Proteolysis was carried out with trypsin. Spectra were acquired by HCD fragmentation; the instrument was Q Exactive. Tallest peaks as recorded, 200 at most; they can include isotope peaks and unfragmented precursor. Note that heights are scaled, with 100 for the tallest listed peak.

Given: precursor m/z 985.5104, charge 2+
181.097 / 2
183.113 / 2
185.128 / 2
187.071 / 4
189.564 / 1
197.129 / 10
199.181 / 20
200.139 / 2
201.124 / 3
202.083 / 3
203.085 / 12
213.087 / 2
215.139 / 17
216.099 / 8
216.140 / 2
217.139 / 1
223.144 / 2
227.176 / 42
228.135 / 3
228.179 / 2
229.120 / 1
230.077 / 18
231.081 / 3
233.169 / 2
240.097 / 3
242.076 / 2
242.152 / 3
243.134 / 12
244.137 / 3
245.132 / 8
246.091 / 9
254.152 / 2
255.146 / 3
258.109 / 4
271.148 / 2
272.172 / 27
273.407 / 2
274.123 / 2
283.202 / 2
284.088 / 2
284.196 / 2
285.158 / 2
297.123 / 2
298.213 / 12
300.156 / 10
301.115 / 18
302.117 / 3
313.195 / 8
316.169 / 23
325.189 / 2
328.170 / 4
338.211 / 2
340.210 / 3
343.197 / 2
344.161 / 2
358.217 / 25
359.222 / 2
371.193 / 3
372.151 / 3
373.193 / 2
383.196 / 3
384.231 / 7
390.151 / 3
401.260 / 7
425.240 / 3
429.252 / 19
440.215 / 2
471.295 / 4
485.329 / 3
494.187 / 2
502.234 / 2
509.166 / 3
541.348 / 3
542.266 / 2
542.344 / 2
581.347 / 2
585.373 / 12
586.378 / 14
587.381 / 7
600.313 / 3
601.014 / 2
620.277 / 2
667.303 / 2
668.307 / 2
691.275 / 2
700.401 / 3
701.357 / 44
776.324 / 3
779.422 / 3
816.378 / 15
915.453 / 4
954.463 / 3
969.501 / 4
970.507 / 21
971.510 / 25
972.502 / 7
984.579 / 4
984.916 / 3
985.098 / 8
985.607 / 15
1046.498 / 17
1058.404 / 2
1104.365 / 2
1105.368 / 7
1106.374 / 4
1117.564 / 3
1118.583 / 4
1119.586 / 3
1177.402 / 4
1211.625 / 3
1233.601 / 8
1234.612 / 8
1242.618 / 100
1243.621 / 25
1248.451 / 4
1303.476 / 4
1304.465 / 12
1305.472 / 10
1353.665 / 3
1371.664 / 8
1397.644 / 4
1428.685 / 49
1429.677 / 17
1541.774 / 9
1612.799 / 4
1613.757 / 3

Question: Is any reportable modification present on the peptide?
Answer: No, nothing to report.

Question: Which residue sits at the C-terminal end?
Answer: Arginine, i.e. R.

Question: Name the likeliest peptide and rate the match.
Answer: LLMAIGEPVMVDTAQEPR
Chance of being right: 0.99

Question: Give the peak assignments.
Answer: [(1242.62, "y11"), (1428.69, "y13"), (701.36, "y6"), (227.18, "b2"), (272.17, "y2"), (358.22, "b3"), (1243.62, "y11+i"), (316.17, "internal LMA"), (199.18, "a2"), (429.25, "b4"), (1429.68, "y13+i"), (1046.50, "y9"), (816.38, "y7"), (203.09, "internal MA"), (197.13, "internal PV"), (300.16, "internal IGE"), (1541.77, "y14"), (245.13, "internal LM"), (1371.66, "y12"), (401.26, "a4"), (1612.80, "y15"), (915.45, "y8"), (258.11, "internal QE"), (187.07, "internal GE"), (328.17, "internal PVM"), (371.19, "internal AIGE"), (242.15, "internal AIG"), (600.31, "y5"), (1353.67, "y12-H2O"), (240.10, "internal QE-H2O"), (255.15, "y2-NH3"), (340.21, "b3-H2O"), (383.20, "internal GEPV"), (359.22, "b3+i"), (581.35, "b6-H2O"), (542.34, "b5"), (542.27, "internal PVMVD"), (373.19, "internal MAIG"), (185.13, "internal AI"), (228.18, "b2+i"), (217.14, "internal LM-CO")]

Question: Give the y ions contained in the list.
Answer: y2, y5, y6, y7, y8, y9, y11, y12, y13, y14 and y15.

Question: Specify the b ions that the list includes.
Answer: b2, b3, b4 and b5.